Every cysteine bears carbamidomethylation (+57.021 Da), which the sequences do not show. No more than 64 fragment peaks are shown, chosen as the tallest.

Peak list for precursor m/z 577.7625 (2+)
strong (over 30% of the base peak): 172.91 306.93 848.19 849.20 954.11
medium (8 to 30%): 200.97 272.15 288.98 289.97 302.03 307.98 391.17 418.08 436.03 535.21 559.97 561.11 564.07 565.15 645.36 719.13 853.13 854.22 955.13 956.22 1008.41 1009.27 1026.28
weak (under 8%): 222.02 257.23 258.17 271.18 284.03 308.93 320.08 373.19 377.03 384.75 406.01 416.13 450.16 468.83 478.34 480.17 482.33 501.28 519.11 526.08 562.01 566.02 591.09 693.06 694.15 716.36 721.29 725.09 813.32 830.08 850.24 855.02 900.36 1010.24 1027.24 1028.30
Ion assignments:
306.93,y2 +CK
436.03,y3 +E
564.07,y4 +K
693.06,y5 +E
853.13,y6 +C
954.11,y7 +T
200.97,b2 +SL
302.03,b3 +T
591.09,b5 +CE
719.13,b6 +K
848.19,b7 +E
288.98,y2-18
289.97,y2-17
284.03,b3-18
172.91,a2
418.08,y3-18 or y6-18(2+)
849.20,b7 iso1
854.22,y6 iso1
955.13,y7 iso1
ID: SLTCEKECK (confident, 99%)
Elemental formula: C45H79N13O18S2 | Calculated monoisotopic mass: 1153.5107 Da | Precursor mass error: -0.3 ppm | Explained intensity: 58% | Bond coverage: 6 of 8 | Stretches of unproven order: S1-L2, C8-K9

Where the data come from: Sample: Mus musculus. Enzymatic digestion was performed using trypsin. Source instrument: LTQ Orbitrap Velos. Low-resolution MS/MS; allow 0.5 m/z on fragment masses.